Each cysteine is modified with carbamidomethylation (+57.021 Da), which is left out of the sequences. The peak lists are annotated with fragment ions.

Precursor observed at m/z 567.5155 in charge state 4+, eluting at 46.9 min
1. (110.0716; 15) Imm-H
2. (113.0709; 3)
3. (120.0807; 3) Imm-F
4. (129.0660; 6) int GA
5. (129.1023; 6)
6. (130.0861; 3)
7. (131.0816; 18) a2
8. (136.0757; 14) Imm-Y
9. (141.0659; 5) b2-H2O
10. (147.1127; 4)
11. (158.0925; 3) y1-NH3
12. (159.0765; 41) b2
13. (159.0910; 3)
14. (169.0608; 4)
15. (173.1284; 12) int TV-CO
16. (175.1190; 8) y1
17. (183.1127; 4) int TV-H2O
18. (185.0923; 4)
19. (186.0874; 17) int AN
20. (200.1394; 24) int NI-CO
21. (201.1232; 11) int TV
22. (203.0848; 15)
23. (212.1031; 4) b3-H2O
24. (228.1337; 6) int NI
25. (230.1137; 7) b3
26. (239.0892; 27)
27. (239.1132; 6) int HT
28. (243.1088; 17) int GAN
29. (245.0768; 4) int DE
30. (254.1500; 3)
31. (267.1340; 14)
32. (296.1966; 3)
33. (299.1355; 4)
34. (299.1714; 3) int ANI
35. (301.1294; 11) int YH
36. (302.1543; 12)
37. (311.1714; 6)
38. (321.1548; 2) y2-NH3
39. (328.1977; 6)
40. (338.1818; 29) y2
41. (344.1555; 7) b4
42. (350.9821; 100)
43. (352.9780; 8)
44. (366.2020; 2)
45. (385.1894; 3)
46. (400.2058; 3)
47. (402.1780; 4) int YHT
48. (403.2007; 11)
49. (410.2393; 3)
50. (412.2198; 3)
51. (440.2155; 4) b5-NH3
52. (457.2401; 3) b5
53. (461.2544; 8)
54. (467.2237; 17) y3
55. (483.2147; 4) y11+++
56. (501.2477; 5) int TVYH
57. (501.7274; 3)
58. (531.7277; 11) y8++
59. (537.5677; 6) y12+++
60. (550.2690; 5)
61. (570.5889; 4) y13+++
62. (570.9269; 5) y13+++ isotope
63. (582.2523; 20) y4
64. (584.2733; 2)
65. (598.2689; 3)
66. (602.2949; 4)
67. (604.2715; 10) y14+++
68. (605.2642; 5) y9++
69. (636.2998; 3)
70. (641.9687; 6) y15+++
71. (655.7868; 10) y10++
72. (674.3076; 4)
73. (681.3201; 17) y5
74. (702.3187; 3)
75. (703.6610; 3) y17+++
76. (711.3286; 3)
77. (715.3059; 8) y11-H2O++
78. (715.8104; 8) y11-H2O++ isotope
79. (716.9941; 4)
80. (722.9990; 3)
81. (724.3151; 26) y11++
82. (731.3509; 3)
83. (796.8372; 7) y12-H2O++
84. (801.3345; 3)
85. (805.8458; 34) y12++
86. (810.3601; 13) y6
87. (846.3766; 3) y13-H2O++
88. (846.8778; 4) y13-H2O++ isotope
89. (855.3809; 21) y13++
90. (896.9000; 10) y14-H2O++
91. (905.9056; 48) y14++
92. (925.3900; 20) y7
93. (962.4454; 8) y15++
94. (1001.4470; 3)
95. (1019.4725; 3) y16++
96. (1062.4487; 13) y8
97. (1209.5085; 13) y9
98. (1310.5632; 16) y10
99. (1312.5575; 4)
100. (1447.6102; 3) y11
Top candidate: TGANITVYHTFHDEVDEYR
Probability: 99%
Modifications: none; Precursor error: +1.7 ppm; Share of listed intensity explained: 68%; Backbone bonds with an ion: 17 of 18; Protein's organism: Homo sapiens; Precursor neutral mass: 2266.033 Da; Residues whose order the peaks leave open: T1-G2

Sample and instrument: Source organism: Homo sapiens. Fragmentation mode: HCD.